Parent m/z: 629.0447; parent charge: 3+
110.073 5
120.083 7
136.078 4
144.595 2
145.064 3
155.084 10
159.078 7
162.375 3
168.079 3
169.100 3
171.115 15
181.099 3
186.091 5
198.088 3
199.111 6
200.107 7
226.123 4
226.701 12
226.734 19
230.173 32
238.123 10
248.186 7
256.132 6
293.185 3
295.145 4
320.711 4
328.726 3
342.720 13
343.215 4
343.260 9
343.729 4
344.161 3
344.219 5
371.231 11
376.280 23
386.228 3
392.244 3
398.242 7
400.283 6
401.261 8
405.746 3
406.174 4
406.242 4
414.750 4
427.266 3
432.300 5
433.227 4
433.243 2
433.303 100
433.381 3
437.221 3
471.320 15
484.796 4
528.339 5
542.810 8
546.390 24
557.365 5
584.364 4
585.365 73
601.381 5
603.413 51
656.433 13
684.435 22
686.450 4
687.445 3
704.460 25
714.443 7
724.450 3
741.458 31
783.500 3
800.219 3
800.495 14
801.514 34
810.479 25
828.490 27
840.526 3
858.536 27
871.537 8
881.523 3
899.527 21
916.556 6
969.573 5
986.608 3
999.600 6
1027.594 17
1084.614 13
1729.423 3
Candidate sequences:
1. [TMT6plex]-LGANVGSAQGPTGLGK[TMT6plex] 99%
Modifications: a TMT 6/10/11-plex tag on the N-terminus and a TMT 6/10/11-plex tag on K16
Molecular formula: C76[13C]8H143N21[15N]2O25
Precursor error: +15.3 ppm
Backbone bonds with an ion: 15 of 15
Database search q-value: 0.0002
Species: Arabidopsis thaliana
Observed mass: 1884.112 Da
Annotation:
  145.064 internal-GS
  155.084 internal-GP
  159.078 internal-SA
  171.115 internal-GL
  181.099 internal-PT-H2O
  186.091 internal-AN
  199.111 internal-PT
  200.107 internal-AQ
  230.173 tag ion
  238.123 internal-GPT-H2O
  256.132 internal-GPT
  343.260 b1
  343.729 y5-H2O 2+
  344.161 internal-GSAQ
  344.219 y5-NH3 2+
  376.280 y1
  400.283 b2
  401.261 y6 2+
  433.303 y2
  471.320 b3
  484.796 y8-H2O 2+
  546.390 y3
  557.365 a4
  585.365 b4
  603.413 y4
  656.433 a5
  684.435 b5
  686.450 y5-H2O
  687.445 y5-H2O isotope
  704.460 y5
  741.458 b6
  783.500 y6-H2O
  800.495 a7
  801.514 y6
  810.479 b7-H2O
  828.490 b7
  840.526 y7-H2O
  858.536 y7
  871.537 a8
  881.523 b8-H2O
  899.527 b8
  969.573 y8-NH3
  999.600 a9
  1027.594 b9
  1084.614 b10

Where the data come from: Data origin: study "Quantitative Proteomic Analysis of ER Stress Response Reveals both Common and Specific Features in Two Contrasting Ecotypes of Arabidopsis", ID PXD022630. Organism of origin: Arabidopsis thaliana. Whole 9-day-old seedlings treated 12 h with 5 µg/mL tunicamycin or untreated; urea lysis, TCA precipitation, trypsin digestion, TMT labelling, high-pH reverse-phase fractionation, nanoLC-MS/MS on Q Exactive Plus. Sample details: material: whole seedlings. Proteins were digested with trypsin. MS2 fragmentation method: HCD.